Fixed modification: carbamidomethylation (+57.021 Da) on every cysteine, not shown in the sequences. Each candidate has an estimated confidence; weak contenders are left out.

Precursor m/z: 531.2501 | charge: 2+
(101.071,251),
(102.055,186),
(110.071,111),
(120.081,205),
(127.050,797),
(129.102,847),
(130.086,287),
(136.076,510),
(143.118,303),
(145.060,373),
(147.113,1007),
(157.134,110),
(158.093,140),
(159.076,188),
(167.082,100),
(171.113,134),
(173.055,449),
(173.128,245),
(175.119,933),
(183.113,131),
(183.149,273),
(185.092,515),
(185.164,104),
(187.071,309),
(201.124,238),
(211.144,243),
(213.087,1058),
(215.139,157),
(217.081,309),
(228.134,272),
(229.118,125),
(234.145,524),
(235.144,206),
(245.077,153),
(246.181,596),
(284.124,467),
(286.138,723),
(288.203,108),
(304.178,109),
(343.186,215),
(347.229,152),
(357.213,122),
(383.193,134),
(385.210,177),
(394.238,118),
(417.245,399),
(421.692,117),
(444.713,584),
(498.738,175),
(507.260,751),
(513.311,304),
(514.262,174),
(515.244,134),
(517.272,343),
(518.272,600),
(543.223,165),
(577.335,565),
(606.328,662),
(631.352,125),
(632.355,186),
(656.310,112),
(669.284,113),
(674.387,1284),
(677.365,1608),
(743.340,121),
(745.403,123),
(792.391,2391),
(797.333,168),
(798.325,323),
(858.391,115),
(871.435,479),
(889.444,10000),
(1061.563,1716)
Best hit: GDPDAVCISK [99%]
Chemical formula: C43H72N12O17S
Calculated mass: 1060.4859 Da
Cleavages seen: 8 of 9
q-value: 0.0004
Observed mass: 1060.486 Da
Residues the ladder does not order: G1-D2
Peaks accounted for: 129.102 y1-H2O, 130.086 y1-NH3, 143.118 int. AV-CO, 145.060 a2, 147.113 y1, 159.076 int. DA-CO, 171.113 int. AV, 173.055 b2, 173.128 int. IS-CO, 183.113 int. IS-H2O, 185.092 int. DP-CO, 187.071 int. DA, 201.124 int. IS, 213.087 int. DP, 234.145 y2, 284.124 int. PDA, 286.138 int. DAV, 347.229 y3, 383.193 int. PDAV, 507.260 y4, 543.223 int. PDAVC, 606.328 y5, 656.310 int. PDAVCI, 677.365 y6, 792.391 y7, 871.435 y8-H2O, 889.444 y8

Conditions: The material is from Nicotiana benthamiana. Sample details: material: leaf nuclear fractions and isolated Cajal bodies; extract: fluorescence-activated sorted nuclei and particles, crosslink reversed; method: label-free, Orbitrap Exploris 480, top20 HCD; pooled peak list. Proteolytic enzyme: trypsin. The peak lists were processed by MaxQuant, which moves fragments of known charge to their 1+ m/z.